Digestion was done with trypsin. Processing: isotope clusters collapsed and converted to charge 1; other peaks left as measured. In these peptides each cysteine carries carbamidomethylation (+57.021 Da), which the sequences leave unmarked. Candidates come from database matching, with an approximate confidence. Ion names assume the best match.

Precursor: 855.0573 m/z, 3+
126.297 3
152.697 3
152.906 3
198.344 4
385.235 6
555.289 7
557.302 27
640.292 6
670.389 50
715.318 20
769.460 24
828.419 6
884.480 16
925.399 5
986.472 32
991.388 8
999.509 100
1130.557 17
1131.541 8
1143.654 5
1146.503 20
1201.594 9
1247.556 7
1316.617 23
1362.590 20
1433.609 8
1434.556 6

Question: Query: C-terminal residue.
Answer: The residue is lysine (K).

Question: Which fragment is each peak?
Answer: 385.235 (b7(2+)), 555.289 (y5), 557.302 (b5), 670.389 (b6), 715.318 (y6), 769.460 (b7), 828.419 (y7), 884.480 (b8), 986.472 (y9), 999.509 (b9), 1130.557 (b10), 1146.503 (y10), 1201.594 (b11), 1247.556 (y11), 1316.617 (b12), 1362.590 (y12), 1433.609 (y13)

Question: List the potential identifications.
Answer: DRTAILVDDMADTCGTICHAAEK (0.99)

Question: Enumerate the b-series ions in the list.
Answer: b5, b6, b7, b8, b9, b10, b11 and b12.

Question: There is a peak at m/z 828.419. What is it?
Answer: The annotation at m/z 828.419 is y7, which stands for the last 7 residues (ICHAAEK), charge 1+.

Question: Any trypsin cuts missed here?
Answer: 1 altogether: after R2.